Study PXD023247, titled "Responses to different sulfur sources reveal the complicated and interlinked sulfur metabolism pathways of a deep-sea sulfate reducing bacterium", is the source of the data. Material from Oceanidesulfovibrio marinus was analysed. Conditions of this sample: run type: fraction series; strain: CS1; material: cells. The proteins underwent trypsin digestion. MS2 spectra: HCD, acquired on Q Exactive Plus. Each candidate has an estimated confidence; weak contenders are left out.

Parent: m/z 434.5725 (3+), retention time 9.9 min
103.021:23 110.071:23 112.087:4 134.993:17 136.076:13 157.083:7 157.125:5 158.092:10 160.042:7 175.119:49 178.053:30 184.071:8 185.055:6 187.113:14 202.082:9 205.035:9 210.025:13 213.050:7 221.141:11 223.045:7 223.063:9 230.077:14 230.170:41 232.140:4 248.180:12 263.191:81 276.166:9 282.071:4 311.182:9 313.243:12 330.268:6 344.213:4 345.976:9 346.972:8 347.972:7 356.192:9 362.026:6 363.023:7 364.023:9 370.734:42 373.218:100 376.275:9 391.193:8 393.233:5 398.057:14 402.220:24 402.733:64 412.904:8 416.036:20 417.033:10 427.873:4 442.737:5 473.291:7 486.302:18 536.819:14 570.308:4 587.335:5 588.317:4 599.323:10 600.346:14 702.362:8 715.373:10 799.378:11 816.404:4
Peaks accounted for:
  175.119 y1 +R
  276.166 y2 +T
  373.218 y3 +P
  187.113 y3++
  486.302 y4 +L
  600.346 y5 +N
  715.373 y6 +D
  536.819 y7++ +K[TMT6plex]
  230.077 b2 +ND
  587.335 b3 +K[TMT6plex]
  702.362 b4 +D
  816.404 b5 +N
  158.092 y1-NH3
  356.192 y3-NH3
  213.050 b2-NH3
  570.308 b3-NH3
  799.378 b5-NH3
  202.082 a2
  588.317 int. DK[TMT6plex]D
  112.087 imm R-NH3
  230.170 cleaved tag
Proposed sequence: NDK[TMT6plex]DNLPTR
ID confidence: almost certain, 99%
Chemical formula: C51[13C]4H93N16[15N]O19 | Monoisotopic mass: 1300.6938 Da | Mass error: +1.4 ppm | Explained intensity: 37% | Cleavages seen: 7 of 8 | Observed mass: 1300.696 Da | Order not shown by the fragments: N1-D2